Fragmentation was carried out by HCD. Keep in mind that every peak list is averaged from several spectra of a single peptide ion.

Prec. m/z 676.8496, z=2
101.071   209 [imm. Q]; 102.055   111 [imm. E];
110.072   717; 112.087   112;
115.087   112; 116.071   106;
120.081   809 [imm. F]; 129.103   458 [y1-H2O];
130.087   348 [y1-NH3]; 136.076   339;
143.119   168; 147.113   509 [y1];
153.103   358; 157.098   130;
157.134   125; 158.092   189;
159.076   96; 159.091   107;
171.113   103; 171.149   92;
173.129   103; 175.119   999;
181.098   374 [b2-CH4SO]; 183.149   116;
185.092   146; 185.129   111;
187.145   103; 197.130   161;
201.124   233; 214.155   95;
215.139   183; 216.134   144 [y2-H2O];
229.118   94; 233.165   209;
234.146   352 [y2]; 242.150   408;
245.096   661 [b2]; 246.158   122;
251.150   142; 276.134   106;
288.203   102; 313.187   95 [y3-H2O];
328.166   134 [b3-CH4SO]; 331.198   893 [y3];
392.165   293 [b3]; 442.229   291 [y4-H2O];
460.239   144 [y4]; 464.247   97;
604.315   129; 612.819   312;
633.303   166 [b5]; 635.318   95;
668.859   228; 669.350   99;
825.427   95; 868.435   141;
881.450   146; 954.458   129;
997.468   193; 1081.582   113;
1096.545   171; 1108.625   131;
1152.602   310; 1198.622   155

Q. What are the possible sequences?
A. PM(ox)FLQFIEPSK
Estimated confidence: fairly high
Alternatives: none in contention

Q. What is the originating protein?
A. Uridine kinase (udk, P0A8F4), residues 174 to 184.